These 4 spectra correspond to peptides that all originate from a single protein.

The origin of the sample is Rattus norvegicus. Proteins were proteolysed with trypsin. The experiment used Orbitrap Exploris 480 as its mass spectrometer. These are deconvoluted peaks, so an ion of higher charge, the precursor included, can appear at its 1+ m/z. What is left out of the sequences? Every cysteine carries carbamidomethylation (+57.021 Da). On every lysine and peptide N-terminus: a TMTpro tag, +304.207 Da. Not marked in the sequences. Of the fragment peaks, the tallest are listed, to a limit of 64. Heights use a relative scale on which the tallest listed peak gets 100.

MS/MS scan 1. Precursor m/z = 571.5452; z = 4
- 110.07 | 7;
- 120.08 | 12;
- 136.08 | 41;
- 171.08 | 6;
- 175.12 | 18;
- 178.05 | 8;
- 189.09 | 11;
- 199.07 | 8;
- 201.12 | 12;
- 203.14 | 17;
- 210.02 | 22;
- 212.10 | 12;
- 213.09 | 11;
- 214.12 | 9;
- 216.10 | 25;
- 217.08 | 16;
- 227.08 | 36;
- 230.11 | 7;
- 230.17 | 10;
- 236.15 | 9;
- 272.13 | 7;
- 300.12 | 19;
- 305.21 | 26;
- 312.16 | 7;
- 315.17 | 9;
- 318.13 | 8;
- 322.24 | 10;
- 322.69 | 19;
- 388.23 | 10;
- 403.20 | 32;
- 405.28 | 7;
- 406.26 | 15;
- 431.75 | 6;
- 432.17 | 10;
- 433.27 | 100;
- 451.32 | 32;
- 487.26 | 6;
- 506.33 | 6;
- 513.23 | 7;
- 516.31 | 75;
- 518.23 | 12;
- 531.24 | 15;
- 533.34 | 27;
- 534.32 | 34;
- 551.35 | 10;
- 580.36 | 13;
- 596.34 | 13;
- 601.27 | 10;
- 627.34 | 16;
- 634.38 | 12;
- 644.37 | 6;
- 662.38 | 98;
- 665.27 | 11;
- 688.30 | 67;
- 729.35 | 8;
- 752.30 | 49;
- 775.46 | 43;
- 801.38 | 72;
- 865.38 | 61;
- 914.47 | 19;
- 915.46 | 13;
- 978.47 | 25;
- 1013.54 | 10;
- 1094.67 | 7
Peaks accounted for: 175.12 [y1], 403.20 [y3], 518.23 [y4], 665.27 [y5], 752.30 [y6], 865.38 [y7], 978.47 [y8], 433.27 [b1], 534.32 [b2], 662.38 [b3], 775.46 [b4], 272.13 [y2-NH3], 601.27 [y5-CH4SO], 688.30 [y6-CH4SO], 801.38 [y7-CH4SO], 914.47 [y8-CH4SO], 1013.54 [y9-CH4SO], 516.31 [b2-H2O], 644.37 [b3-H2O], 405.28 [a1], 506.33 [a2], 634.38 [a3], 189.09 [SE-CO internal], 199.07 [SE-H2O internal], 201.12 [IS internal], 212.10 [TQ-H2O internal], 214.12 [NV internal], 216.10 [TN internal], 217.08 [SE internal], 230.11 [TQ internal], 300.12 [SET-H2O internal], 315.17 [TNV internal], 318.13 [SET internal], 432.17 [SETN internal], 305.21 [cleaved tag]
Proposed peptide: QTQISETNVILSM[Oxidation]DNNR (prob. 99%)

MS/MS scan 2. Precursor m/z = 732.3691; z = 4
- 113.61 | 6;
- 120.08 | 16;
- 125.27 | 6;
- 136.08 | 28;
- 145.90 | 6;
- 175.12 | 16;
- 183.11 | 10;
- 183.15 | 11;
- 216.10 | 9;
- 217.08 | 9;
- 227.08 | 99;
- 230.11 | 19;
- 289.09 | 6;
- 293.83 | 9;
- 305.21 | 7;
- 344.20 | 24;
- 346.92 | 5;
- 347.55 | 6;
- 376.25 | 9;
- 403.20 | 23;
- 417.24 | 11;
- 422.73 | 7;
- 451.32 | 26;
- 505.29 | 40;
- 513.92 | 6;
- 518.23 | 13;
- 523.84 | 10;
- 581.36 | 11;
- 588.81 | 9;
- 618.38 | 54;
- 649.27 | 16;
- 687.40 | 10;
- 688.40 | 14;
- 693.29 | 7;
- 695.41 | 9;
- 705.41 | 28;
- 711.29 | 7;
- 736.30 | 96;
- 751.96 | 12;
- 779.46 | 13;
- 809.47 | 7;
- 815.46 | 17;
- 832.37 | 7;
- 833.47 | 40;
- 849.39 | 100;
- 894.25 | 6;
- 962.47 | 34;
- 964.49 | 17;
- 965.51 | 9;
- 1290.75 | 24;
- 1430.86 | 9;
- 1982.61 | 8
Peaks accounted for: 175.12 [y1], 403.20 [y3], 518.23 [y4], 649.27 [y5], 736.30 [y6], 849.39 [y7], 962.47 [y8], 376.25 [b1], 505.29 [b2], 618.38 [b3], 705.41 [b4], 833.47 [b5], 687.40 [b4-H2O], 815.46 [b5-H2O], 216.10 [SQ internal], 217.08 [SE internal], 230.11 [QT internal], 305.21 [cleaved tag]
Proposed peptide: AELSQMQTQISETNVILSMDNNR (prob. 99%)

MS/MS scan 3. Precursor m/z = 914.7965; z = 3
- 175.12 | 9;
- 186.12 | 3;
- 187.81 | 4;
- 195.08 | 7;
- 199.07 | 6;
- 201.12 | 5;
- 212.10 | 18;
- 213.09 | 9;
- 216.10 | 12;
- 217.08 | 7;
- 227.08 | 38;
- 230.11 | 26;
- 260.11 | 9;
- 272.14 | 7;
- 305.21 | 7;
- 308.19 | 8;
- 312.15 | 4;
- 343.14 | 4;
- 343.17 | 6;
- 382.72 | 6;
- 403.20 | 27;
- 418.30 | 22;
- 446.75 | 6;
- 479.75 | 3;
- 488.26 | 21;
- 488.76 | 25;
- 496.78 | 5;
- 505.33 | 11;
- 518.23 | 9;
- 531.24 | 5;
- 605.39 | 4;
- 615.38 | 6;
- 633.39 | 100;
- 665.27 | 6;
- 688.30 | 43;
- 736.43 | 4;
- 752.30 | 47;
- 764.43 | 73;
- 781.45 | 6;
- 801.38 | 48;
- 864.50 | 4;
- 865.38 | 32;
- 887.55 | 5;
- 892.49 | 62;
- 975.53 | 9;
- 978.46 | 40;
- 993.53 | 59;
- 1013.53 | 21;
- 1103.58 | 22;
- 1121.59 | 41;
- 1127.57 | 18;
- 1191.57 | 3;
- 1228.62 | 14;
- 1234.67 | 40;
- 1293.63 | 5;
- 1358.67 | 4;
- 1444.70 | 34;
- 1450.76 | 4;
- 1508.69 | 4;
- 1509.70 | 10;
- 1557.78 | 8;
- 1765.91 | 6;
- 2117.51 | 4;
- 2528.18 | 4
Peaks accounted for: 175.12 [y1], 403.20 [y3], 518.23 [y4], 665.27 [y5], 752.30 [y6], 865.38 [y7], 978.46 [y8], 1191.57 [y10], 1508.69 [y13], 418.30 [b1], 505.33 [b2], 633.39 [b3], 764.43 [b4], 892.49 [b5], 993.53 [b6], 1121.59 [b7], 1234.67 [b8], 1450.76 [b10], 272.14 [y2-NH3], 688.30 [y6-CH4SO], 801.38 [y7-CH4SO], 1013.53 [y9-CH4SO], 1127.57 [y10-CH4SO], 1228.62 [y11-CH4SO], 1444.70 [y13-CH4SO], 1557.78 [y14-CH4SO], 615.38 [b3-H2O], 975.53 [b6-H2O], 1103.58 [b7-H2O], 605.39 [a3], 736.43 [a4], 864.50 [a5], 199.07 [SE-H2O internal], 201.12 [IS internal], 212.10 [QT-H2O internal], 216.10 [SQ internal], 217.08 [SE internal], 230.11 [QT internal], 260.11 [QM internal], 305.21 [cleaved tag]
Proposed peptide: LSQMQTQISETNVILSM[Oxidation]DNNR (prob. 99%)

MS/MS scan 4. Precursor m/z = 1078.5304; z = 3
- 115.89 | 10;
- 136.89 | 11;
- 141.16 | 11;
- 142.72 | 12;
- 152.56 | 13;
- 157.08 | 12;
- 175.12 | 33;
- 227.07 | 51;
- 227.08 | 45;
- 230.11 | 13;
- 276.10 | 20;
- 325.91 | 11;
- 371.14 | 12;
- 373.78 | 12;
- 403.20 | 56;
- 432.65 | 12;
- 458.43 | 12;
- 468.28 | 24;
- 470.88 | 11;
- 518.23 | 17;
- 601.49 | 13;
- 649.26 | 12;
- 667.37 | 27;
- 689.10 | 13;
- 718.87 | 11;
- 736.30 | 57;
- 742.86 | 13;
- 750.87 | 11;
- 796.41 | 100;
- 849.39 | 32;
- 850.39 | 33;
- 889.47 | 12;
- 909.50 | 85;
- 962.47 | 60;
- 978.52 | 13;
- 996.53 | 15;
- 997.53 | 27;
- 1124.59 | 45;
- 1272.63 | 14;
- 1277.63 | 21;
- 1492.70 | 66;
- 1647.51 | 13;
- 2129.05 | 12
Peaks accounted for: 175.12 [y1], 403.20 [y3], 518.23 [y4], 649.26 [y5], 736.30 [y6], 849.39 [y7], 962.47 [y8], 1492.70 [y13], 468.28 [b1], 667.37 [b3], 796.41 [b4], 909.50 [b5], 996.53 [b6], 1124.59 [b7], 978.52 [b6-H2O], 230.11 [QT internal], 276.10 [QM[Oxidation] internal], 850.39 [y7+i]
Proposed peptide: YQAELSQM[Oxidation]QTQISETNVILSMDNNR (prob. 99%)

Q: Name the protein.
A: Keratin, type II cytoskeletal 1 (KRT1, P04264, Homo sapiens).

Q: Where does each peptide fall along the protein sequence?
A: YQAELSQMQTQISETNVILSMDNNR (319-343), AELSQMQTQISETNVILSMDNNR (321-343), LSQMQTQISETNVILSMDNNR (323-343), QTQISETNVILSMDNNR (327-343).

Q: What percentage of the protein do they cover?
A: 4%, that is 25 of 644 residues.